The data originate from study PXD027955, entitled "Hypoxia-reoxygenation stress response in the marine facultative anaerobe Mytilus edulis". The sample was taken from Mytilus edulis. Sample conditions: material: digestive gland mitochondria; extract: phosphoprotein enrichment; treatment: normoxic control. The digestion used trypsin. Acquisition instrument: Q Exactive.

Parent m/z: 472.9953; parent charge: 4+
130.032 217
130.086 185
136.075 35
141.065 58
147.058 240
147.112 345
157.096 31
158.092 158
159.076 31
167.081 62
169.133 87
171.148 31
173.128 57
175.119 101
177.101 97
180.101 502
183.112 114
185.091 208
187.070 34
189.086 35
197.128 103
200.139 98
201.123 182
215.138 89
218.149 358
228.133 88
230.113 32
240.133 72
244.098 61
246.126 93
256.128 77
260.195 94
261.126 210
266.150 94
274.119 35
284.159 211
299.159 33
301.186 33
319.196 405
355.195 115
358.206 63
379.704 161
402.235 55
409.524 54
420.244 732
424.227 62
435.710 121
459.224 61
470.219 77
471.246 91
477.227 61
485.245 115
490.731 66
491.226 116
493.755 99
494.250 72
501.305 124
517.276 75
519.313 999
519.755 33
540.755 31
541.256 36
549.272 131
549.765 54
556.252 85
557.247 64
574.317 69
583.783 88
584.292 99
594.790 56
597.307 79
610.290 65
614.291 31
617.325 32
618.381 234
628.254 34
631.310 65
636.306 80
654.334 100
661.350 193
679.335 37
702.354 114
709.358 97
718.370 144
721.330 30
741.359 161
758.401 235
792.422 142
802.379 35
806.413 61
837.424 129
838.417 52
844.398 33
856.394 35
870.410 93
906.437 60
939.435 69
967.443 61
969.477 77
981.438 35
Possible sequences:
1. IM[Oxidation]SAHKGEVQC[Propionamide]VVTTAK [90%]
Calculated mass: 1887.9547 Da | Matched intensity: 49% | Backbone bonds with an ion: 11 of 16 | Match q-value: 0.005 | From protein: Oligomycin sensitivity conferral protein (MEDL_12134, A0A8S3QNZ0) | Location: 127-143 | Residues the ladder does not order: I1-M2, S3-H5, K6-E8
Interpreted peaks:
mz,ion
147.112,y1
218.149,y2
319.196,y3
420.244,y4
519.313,y5
618.381,y6
792.422,y7
261.126,b2
556.252,b5
870.410,b8
435.710,b8++
969.477,b9
485.245,b9++
549.272,b10++
130.086,y1-NH3
200.139,y2-H2O
201.123,y2-NH3
301.186,y3-H2O
402.235,y4-H2O
501.305,y5-H2O
806.413,y15-NH3++
197.128,b2-CH4SO
284.159,b3-CH4SO
355.195,b4-CH4SO
540.755,b10-NH3++
141.065,internal SA-H2O
159.076,internal SA
187.070,internal GE
228.133,internal VQ
246.126,internal C[Propionamide]V-CO
274.119,internal C[Propionamide]V
424.227,internal SAHK
541.256,b10-NH3++ isotope